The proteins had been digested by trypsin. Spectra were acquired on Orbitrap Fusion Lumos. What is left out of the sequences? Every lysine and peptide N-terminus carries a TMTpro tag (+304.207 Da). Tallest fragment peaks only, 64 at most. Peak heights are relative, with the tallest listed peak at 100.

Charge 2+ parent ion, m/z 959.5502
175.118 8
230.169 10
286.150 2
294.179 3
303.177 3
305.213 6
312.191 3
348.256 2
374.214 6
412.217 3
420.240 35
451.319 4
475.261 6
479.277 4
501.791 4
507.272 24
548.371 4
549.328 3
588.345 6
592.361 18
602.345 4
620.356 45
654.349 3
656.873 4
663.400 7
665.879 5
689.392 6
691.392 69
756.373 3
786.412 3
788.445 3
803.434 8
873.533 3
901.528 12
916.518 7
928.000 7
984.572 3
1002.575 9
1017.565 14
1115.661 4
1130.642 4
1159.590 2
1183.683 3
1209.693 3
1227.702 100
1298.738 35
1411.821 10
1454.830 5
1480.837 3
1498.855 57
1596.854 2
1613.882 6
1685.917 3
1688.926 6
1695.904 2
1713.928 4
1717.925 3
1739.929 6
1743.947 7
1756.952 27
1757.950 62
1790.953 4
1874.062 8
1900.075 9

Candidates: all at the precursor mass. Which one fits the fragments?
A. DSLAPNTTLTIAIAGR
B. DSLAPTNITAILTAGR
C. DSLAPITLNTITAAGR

C, which is DSLAPITLNTITAAGR. Matched b and y ions: 13 for A, 13 for B and 22 for C.

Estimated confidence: secure, 99%
Annotation:
- y12, 1227.702
- b4, 691.392
- y15, 1498.855
- b3, 620.356
- b1, 420.240
- y13, 1298.738
- b2, 507.272
- a3, 592.361
- y10, 1017.565
- b6, 901.528
- y14, 1411.821
- b7, 1002.575
- y8, 803.434
- y1, 175.118
- a4, 663.400
- y9, 916.518
- intact tag, 305.213
- y6, 588.345
- y4, 374.214
- y5, 475.261
- y7, 689.392
- a2, 479.277
- b3-18, 602.345
- y11, 1130.642
- b8, 1115.661
- y3, 303.177
- b5, 788.445
- y8-17, 786.412
- int PIT-18, 294.179
- int PIT, 312.191
- y12-18, 1209.693
- y15-18, 1480.837
- b7-18, 984.572
- a6, 873.533
- y3-17, 286.150